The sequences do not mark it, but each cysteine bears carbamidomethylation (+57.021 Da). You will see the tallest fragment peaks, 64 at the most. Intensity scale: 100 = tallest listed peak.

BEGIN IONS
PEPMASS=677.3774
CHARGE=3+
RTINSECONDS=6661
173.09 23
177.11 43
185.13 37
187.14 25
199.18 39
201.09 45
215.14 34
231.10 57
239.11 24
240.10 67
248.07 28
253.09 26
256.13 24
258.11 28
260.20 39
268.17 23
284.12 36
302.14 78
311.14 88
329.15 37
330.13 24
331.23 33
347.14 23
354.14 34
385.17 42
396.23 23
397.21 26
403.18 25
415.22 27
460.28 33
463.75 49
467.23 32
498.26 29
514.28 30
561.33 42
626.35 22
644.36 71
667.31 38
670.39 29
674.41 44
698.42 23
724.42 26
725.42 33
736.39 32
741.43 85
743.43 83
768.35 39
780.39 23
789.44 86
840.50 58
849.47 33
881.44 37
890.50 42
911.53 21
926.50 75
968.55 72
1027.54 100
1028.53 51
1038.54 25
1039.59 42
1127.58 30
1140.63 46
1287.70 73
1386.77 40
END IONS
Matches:
#1 KTEATIVFITHDITEALK, 99%
PTMs: none
Formula: C92H152N22O29
Share of listed intensity explained: 47%
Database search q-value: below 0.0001
Protein match: ABC transporter, ATP-binding protein (HMPREF0397_1264, D5RDH9)
Neutral mass: 2029.110 Da
Ions assigned: y2 (260.20), y3 (331.23), y4 (460.28), y5 (561.33), y6 (674.41), y7 (789.44), y8 (926.50), y8²⁺ (463.75), y9 (1027.54), y9²⁺ (514.28), y10 (1140.63), y11 (1287.70), y12 (1386.77), b6 (644.36), b7 (743.43), b8 (890.50), y13-H2O²⁺ (741.43), b6-H2O (626.35), b7-H2O (725.42), int. TEA-H2O (284.12), int. TEA (302.14), int. THD (354.14), int. TEAT (403.18), int. EATI (415.22), int. ITHD (467.23)

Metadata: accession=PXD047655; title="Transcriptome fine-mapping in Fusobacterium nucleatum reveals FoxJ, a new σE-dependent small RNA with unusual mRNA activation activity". The sample under study is from Fusobacterium nucleatum subsp. nucleatum ATCC 23726. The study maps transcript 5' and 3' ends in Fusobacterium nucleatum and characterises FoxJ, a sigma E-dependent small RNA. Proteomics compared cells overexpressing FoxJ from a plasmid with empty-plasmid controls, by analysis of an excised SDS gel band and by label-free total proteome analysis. Recorded for this sample: strain: ATCC 23726; material: cells; genome: NZ_CP028109.1. Digestion protease: trypsin. Fragmentation was carried out by HCD, with Orbitrap Fusion as the instrument.